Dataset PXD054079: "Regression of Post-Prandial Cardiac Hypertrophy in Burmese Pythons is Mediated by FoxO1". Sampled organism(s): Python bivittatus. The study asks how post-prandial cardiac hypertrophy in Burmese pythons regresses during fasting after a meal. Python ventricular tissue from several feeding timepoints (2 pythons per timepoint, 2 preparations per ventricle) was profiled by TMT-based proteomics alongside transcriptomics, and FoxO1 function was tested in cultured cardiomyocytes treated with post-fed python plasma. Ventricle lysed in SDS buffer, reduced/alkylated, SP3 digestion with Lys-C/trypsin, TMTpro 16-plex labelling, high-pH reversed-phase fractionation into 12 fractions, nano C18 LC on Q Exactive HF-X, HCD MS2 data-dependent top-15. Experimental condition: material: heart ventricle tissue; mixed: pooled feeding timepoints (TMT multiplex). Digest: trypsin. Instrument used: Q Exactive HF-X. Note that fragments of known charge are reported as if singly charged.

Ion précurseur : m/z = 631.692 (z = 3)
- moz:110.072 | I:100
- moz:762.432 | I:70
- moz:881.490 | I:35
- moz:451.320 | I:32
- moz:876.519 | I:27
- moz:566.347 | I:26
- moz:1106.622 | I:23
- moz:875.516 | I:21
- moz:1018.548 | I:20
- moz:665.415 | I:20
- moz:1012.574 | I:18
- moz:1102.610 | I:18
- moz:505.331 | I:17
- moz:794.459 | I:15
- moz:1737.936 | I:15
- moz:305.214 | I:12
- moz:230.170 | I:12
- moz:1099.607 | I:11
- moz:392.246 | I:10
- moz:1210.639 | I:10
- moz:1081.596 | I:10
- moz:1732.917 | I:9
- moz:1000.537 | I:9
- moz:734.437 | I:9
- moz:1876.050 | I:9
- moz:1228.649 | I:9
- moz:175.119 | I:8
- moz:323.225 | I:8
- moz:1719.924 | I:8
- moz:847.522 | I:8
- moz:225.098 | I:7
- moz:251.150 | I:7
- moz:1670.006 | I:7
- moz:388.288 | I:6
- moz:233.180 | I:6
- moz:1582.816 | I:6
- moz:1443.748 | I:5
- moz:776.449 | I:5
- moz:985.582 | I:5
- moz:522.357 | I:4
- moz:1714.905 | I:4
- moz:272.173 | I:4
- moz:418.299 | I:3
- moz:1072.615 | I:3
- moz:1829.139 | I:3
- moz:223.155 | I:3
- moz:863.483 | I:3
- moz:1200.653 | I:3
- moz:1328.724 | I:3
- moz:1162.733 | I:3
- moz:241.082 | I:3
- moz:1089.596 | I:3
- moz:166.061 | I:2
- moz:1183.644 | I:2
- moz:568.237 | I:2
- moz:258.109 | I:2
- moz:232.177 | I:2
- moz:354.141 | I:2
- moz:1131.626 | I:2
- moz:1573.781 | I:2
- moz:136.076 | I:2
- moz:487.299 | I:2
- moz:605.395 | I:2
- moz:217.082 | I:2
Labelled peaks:
110.07 Imm-H
762.43 b4
881.49 y5
451.32 y1
566.35 y2
875.52 b5
1018.55 y6
665.42 y3
1012.57 b6
505.33 b2
794.46 y4
305.21 whole tag
1099.61 b7
392.25 b1
1210.64 b8-18
1081.60 b7-18
1000.54 y6-18
734.44 a4
1228.65 b8
847.52 a5
225.10 int(HS)
251.15 int(LH)
776.45 y4-18
223.16 int(LH-28)
863.48 y5-18
1200.65 a8
258.11 int(QE)
354.14 int(HSE)
1131.63 y7
605.40 a3
217.08 int(SE)
Peptide call: [TMTpro]-SLQELHSEVDK[TMTpro]
Reliability: secure
Modified residues: a TMTpro tag on the N-terminus and a TMTpro tag on K11 | Share of listed intensity explained: 70% | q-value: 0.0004 | Protein's organism: Python bivittatus | Measured neutral mass: 1892.054 Da | Residues the ladder does not order: Q3-E4